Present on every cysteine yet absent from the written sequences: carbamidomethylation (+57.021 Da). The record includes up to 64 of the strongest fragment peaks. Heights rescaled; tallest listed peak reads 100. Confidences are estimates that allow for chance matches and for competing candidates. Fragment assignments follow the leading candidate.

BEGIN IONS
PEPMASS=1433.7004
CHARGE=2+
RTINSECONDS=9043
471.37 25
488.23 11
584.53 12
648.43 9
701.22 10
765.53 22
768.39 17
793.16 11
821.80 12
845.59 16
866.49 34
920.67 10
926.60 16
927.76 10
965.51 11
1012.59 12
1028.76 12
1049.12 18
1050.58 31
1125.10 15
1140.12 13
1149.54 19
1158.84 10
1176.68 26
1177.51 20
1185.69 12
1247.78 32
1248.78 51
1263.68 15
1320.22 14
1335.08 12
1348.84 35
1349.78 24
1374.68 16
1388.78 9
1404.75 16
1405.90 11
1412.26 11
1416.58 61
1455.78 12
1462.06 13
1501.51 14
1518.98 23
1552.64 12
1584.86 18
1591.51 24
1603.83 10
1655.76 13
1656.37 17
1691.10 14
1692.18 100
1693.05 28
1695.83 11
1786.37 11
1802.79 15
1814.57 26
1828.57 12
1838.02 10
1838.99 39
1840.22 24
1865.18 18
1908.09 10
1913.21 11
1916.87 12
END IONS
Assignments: y4 at 471.37, y6 at 765.53, y7 at 866.49, y9 at 1176.68, y10 at 1247.78, y11 at 1348.84, y12 at 1462.06, y14 at 1692.18, y15 at 1838.99, b7 at 768.39, b9 at 1028.76, b13 at 1518.98, b15 at 1691.10, b16 at 1838.02, y5-H2O at 584.53, y8-NH3 at 1012.59, b12-NH3 at 1388.78, a11 at 1248.78, b10-NH3 or y9-H2O at 1158.84, y9 isotope at 1177.51, y11 isotope at 1349.78, y14 isotope at 1693.05
Sequence: VELNNPTPYFTELTAFYTYMPINK
How sure: 99%
Mods: none
Molecular formula: C135H196N28O39S
Calculated monoisotopic mass: 2865.3935 Da
Precursor mass error: -2.5 ppm
Cleavages seen: 11 of 23
Organism: Bacillus subtilis
Precursor neutral mass: 2865.386 Da

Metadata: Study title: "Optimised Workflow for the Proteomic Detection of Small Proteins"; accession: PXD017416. Sample: Bacillus subtilis subsp. subtilis str. 168. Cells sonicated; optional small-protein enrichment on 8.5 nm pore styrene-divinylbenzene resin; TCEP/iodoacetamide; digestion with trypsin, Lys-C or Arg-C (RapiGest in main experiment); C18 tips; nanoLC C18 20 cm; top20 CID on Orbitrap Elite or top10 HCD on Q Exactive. The sample: strain: 168 trp+; material: cells; extract: Lys-C digest; method: LTQ Orbitrap Elite, CID. The protein sample was treated with trypsin for digestion. How were the ions fragmented? By CID. MS2 resolution: low (0.5 m/z tolerance).